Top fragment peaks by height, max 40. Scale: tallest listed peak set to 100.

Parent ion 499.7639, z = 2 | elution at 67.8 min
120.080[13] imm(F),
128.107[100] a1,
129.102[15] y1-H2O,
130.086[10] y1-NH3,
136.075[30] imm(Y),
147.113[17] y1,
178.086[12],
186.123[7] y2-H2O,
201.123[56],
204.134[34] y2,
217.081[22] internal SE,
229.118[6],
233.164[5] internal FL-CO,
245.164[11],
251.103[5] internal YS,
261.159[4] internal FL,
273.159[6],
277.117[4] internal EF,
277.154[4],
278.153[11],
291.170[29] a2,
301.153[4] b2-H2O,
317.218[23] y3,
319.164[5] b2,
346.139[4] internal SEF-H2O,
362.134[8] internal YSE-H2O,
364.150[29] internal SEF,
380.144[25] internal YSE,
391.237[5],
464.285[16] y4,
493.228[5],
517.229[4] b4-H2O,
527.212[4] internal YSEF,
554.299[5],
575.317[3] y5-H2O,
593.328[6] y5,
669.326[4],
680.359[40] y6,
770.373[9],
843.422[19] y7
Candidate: (+42.01)-LYSEFLGK, probability 99%
Precursor error: +1.2 ppm; Bonds covered: 7 of 7; Observed mass: 997.513 Da; Residues whose order the peaks leave open: none

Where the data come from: Species of origin: Homo sapiens. Experimental condition: clinical group: histologically normal; time: adult; material: ovary; extract: SDS-PAGE gel protein fractionation; method: gel fractionation, LTQ Orbitrap Elite; fraction: 21. Enzyme: trypsin. Dissociation method: HCD.